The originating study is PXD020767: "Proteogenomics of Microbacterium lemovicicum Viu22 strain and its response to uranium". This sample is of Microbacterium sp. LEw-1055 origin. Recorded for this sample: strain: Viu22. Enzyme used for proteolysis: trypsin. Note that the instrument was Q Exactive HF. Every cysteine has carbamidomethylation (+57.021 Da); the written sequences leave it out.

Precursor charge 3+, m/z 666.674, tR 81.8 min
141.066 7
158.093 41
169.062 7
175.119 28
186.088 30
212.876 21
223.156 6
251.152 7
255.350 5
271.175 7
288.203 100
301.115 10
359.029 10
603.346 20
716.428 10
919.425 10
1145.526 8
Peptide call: NADLAYRDPEHLLSDLR, very strong, 99%
Mods: none; Elemental formula: C86H136N26O29; Matched intensity: 87%; Bond coverage: 8 of 16; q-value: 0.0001; Measured neutral mass: 1997.000 Da; Order not shown by the fragments: N1-A2, L4-D8, P9-E10, L13-D15
Assignments: y2 = 288.203, a2 = 158.093, b2 = 186.088, y1 = 175.119, y5 = 603.346, b8 = 919.425, b3 = 301.115, y6 = 716.428, b10 = 1145.526, b2-NH3 = 169.062, int. HL = 251.152, y2-NH3 = 271.175, int. HL-CO = 223.156